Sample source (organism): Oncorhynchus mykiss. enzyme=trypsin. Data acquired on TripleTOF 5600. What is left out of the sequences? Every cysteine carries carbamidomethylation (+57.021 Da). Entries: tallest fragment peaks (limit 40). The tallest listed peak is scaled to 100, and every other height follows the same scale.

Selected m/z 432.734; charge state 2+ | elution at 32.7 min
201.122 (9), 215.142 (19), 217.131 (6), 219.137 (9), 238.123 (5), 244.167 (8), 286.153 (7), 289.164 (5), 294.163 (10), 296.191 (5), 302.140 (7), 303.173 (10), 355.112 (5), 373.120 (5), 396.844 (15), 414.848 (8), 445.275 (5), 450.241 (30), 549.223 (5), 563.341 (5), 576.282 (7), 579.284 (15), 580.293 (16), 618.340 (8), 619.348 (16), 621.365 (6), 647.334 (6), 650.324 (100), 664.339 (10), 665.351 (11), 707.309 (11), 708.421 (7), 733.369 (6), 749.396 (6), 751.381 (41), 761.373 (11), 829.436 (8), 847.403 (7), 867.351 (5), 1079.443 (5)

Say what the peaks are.
ion	m/z
y6	650.324
y7	751.381
y4	450.241
b2	215.142
y5	579.284
y3	303.173
y3-NH3	286.153
y7-H2O	733.369

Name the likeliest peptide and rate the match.
  LTAEFAGR (confidence 99%)

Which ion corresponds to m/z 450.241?
The m/z 450.241 peak is y4, meaning the last 4 residues (FAGR), charge 1+.